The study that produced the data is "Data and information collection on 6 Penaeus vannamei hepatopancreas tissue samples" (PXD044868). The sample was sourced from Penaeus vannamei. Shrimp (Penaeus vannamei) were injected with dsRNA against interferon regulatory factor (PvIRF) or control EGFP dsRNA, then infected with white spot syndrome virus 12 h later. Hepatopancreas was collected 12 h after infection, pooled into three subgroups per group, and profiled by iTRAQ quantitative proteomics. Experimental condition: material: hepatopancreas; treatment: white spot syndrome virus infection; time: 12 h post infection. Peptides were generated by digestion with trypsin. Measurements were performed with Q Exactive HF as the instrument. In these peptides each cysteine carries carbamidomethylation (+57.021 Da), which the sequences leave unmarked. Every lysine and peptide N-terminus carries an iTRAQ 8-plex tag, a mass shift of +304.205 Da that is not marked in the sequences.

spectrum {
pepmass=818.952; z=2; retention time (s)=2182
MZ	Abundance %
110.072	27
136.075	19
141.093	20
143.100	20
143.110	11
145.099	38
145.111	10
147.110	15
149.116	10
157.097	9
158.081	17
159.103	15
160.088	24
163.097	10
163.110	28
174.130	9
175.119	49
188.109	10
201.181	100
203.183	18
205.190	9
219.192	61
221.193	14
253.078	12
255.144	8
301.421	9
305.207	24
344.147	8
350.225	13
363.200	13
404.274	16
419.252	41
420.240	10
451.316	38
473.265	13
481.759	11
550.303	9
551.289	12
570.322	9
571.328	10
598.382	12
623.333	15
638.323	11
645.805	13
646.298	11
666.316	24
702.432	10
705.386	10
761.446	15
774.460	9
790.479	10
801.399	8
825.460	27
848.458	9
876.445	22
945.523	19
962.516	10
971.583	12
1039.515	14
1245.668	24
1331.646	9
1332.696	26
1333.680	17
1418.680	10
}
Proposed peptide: NCSPIYFK
Assignment confidence: 0.99
Other candidates: none
Chemical formula: C61[13C]14H117N17[15N]2O19S | Monoisotopic mass: 1635.8904 Da | Bonds covered: 5 of 7 | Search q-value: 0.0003 | Protein match: Uncharacterized protein (C7M84_007516, A0A423TC23) | Position in protein: 74-81 | Organism: Penaeus vannamei | Residues whose order the peaks leave open: C2-S3, P4-I5
Labelled peaks: y1 (451.316), y2 (598.382), y3 (761.446), y5 (971.583), b1 (419.252), b3 (666.316), b5 (876.445), b6 (1039.515), a2 (551.289), a3 (638.323), a5 (848.458), immonium Y (136.075)